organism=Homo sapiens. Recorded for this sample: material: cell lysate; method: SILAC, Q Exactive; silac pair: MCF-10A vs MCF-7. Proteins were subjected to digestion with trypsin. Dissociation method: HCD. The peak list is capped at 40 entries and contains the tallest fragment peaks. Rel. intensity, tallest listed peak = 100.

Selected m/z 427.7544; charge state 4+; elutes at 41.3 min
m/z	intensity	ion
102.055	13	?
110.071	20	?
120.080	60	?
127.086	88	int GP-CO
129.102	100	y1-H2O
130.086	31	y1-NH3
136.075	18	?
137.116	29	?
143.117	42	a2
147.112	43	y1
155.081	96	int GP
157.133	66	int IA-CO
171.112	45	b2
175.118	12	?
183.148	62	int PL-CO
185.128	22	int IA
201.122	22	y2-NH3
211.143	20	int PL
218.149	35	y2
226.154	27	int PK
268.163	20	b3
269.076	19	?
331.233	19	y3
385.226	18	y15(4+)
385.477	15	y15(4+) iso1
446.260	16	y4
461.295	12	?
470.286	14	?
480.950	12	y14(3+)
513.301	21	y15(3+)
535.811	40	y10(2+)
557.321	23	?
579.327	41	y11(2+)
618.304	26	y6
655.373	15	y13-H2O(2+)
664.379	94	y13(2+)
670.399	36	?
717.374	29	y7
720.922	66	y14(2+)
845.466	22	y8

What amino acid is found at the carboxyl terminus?
Lysine, symbol K.

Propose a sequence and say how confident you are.
IGPLGLSPKKVGDDIAK 99%